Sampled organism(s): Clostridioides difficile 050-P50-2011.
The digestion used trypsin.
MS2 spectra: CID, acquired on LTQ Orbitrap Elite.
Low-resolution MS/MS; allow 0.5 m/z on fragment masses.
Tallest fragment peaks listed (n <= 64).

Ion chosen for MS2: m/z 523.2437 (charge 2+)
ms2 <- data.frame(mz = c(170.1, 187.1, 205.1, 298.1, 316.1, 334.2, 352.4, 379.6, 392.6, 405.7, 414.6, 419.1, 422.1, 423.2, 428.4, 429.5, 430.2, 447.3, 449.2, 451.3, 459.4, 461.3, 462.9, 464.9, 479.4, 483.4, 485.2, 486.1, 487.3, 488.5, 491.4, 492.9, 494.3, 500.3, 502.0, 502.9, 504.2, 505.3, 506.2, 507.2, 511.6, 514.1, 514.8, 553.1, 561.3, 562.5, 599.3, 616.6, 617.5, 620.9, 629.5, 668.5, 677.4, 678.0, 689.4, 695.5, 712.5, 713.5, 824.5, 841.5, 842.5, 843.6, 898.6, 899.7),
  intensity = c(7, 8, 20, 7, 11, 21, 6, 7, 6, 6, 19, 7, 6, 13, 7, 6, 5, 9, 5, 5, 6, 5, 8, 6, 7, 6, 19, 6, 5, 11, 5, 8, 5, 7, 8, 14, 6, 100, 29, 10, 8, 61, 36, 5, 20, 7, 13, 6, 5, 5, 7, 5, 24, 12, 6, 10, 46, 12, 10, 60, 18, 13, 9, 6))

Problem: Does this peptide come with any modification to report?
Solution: No.

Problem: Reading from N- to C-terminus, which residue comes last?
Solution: That is glutamate (E).

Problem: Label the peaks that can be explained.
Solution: 205.1 = y2+ +GE | 334.2 = y3+ +E | 447.3 = y4+ +L | 561.3 = y5+ +N | 689.4 = y6+ +Q | 485.2 = b4+ | 599.3 = b5+ +N | 712.5 = b6+ +L | 841.5 = b7+ +E | 187.1 = y2-H2O+ | 695.5 = b6-NH3+ | 824.5 = b7-NH3+ | 514.1 = prec-H2O++ | 486.1 = b4+ isotope | 562.5 = y5+ isotope | 713.5 = b6+ isotope | 842.5 = b7+ isotope

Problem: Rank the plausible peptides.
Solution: QDLQNLEGE
P(correct): 0.99

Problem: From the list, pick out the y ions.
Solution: y2, y3, y4, y5 and y6.